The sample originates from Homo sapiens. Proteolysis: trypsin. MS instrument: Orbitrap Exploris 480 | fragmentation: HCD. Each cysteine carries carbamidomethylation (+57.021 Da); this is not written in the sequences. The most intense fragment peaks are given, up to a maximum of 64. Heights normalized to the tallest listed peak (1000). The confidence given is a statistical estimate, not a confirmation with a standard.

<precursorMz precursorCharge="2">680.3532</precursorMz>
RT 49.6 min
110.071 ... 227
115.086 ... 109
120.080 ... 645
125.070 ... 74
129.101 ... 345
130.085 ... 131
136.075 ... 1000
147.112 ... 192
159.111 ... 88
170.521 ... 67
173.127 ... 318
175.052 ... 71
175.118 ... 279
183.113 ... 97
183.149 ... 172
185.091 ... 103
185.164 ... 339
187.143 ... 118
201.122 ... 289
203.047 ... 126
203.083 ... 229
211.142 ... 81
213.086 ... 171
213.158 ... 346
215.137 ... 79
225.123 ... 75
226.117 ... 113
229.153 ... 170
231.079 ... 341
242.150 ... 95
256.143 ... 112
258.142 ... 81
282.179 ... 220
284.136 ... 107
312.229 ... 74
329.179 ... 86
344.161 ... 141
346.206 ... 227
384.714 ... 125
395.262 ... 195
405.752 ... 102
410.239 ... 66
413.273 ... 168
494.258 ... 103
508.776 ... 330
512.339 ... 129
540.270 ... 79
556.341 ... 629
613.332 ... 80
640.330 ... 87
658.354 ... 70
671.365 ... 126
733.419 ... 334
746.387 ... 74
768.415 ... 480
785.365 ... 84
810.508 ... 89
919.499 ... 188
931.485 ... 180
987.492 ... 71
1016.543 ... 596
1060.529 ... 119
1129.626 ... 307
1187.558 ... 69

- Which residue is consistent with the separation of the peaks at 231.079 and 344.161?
  The gap equals 113.082 and corresponds to leucine or isoleucine (L/I), which has a residue mass of 113.084.

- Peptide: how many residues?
  It contains 12 residues.

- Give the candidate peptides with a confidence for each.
  #1 M(+15.99)T(-18.01)LPWGTLSSLR (confidence 90%)

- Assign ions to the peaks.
  175.118 is y1, 733.419 is y7, 919.499 is y8, 1016.543 is y9, 508.776 is y9++, 1129.626 is y10, 231.079 is b2, 344.161 is b3, 785.365 is b7, 203.083 is a2, 671.365 is precursor-H2O++

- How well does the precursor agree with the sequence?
  Theoretical m/z = 680.3581, thus error = -7.2 ppm.

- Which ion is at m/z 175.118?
  m/z 175.118 is due to y1, that is, the last residue (R), charge 1+.

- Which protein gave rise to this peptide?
  Lysine-specific demethylase 9 (RSBN1, Q5VWQ0), residues 506 to 517.

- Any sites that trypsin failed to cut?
  None.